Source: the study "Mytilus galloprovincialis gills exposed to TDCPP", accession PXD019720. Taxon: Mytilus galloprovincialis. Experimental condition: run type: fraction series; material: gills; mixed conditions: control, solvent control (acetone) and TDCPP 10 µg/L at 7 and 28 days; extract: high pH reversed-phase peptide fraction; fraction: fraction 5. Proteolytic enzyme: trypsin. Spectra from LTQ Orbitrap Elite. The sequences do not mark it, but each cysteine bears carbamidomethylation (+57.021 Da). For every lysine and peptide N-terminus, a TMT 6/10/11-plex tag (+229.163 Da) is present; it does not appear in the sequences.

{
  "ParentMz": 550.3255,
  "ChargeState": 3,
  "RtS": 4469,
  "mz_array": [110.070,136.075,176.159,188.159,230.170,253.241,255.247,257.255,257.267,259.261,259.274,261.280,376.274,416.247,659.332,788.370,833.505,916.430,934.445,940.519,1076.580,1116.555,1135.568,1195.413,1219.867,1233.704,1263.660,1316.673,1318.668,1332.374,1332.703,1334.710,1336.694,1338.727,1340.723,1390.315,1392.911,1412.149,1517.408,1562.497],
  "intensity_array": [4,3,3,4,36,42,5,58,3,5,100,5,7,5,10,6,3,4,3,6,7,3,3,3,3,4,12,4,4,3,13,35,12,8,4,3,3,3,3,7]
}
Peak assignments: 376.27: y1 +K, 1233.70: y7, 416.25: b1 +W, 659.33: b3 +QD, 788.37: b4 +E, 916.43: b6 +AG, 230.17: cleaved tag
Assignment: WQDEAGKK [fairly confident, 90%]
Elemental formula: C66[13C]12H124N15[15N]3O20
Calculated mass: 1647.9553 Da
Mass error: -0.4 ppm
Intensity explained: 16%
Cleavages seen: 5 of 7
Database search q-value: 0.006
From protein: Large subunit ribosomal protein L3e (MGAL_10B086701, A0A8B6D622)
Neutral mass: 1647.955 Da
Stretches of unproven order: Q2-D3, A5-G6